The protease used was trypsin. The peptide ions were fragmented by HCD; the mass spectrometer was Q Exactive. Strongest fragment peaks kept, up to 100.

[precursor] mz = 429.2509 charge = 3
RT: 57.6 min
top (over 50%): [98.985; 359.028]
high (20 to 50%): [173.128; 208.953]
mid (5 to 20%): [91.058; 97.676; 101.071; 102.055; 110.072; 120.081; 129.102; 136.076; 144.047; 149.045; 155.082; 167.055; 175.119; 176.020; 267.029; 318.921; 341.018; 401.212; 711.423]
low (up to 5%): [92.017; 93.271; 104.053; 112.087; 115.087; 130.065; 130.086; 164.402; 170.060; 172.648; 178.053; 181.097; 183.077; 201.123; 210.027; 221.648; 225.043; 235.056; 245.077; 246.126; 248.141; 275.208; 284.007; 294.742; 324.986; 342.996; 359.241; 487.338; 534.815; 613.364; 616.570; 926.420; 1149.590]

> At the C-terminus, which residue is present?
It is arginine (R).

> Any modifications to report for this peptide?
The answer is no.

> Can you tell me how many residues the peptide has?
Peptide length = 11 residues.

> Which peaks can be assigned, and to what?
175.119 is y1, 359.241 is y3, 487.338 is y4, 711.423 is y6, 201.123 is b2, 173.128 is a2, 101.071 is immonium Q, 110.072 is immonium H, 112.087 is immonium R-NH3, 120.081 is immonium F

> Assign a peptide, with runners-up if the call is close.
SLQFVSHKLAR (99%)

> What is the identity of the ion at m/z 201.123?
m/z 201.123 is due to b2, that is, the first 2 residues (SL), charge 1+.